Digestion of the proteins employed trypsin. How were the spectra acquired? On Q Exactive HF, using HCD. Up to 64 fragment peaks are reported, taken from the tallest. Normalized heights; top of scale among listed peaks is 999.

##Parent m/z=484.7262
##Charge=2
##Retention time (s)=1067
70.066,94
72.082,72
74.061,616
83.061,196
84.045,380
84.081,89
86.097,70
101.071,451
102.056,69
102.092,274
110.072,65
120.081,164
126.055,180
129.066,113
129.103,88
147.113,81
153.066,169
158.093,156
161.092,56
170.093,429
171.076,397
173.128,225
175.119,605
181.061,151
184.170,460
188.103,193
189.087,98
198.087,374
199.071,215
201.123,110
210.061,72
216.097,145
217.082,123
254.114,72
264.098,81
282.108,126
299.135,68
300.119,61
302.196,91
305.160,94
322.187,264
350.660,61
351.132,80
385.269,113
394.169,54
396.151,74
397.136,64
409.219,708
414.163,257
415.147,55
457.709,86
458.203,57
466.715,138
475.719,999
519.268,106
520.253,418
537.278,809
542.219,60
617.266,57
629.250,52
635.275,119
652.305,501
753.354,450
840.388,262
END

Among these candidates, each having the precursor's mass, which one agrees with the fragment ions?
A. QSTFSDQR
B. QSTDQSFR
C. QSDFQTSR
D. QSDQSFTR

The answer is QSTDQSFR, option B. The b and y ions that match come to 5 for A, 8 for B, 4 for C and 4 for D.

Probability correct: 99%
Annotation: 74.061 (immonium T), 84.045 (immonium Q-NH3), 101.071 (a1), 120.081 (immonium F), 158.093 (y1-NH3), 161.092 (int. ST-CO), 171.076 (int. ST-H2O), 175.119 (y1), 188.103 (a2), 189.087 (int. ST), 198.087 (b2-H2O), 199.071 (b2-NH3), 216.097 (b2), 217.082 (int. TD), 299.135 (b3-H2O), 300.119 (b3-NH3), 305.160 (y2-NH3), 322.187 (y2), 409.219 (y3), 414.163 (b4-H2O), 415.147 (b4-NH3), 475.719 (precursor-H2O++), 519.268 (y4-H2O), 520.253 (y4-NH3), 537.278 (y4), 542.219 (b5-H2O), 629.250 (b6-H2O), 635.275 (y5-NH3), 652.305 (y5), 753.354 (y6), 840.388 (y7)